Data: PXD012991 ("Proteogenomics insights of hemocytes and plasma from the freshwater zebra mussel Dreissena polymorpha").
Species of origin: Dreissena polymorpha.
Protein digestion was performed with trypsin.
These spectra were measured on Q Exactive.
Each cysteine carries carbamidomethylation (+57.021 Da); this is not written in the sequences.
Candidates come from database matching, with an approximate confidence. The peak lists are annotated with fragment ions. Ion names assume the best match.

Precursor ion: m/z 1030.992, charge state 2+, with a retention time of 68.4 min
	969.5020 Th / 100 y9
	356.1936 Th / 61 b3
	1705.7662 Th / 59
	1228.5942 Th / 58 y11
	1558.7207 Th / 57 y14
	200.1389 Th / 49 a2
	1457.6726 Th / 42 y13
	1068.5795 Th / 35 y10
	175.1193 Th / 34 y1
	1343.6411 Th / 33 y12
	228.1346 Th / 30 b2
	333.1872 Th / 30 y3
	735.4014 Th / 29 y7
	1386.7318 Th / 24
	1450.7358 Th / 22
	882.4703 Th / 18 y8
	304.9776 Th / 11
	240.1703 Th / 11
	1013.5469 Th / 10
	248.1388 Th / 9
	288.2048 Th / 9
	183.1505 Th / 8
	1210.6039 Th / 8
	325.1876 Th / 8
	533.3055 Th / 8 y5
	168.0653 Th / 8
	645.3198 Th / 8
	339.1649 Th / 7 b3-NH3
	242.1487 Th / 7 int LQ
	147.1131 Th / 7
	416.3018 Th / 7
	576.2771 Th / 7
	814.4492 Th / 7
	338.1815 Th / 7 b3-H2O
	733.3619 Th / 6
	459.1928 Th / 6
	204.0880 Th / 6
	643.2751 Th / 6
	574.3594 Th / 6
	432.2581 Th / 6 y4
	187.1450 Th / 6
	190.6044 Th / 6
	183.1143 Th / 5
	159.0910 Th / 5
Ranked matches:
1. NLQFTNDCVSFTTTVSAR (confidence 99%)
Chemical formula: C87H137N25O31S
Calculated monoisotopic mass: 2059.9633 Da
Share of listed intensity explained: 69%
Cleavages seen: 14 of 17
Protein: Ankyrin (DPMN_032705, A0A9D4RI74)
Location: 297-314
Species: Dreissena polymorpha
Order not shown by the fragments: N1-L2, S16-A17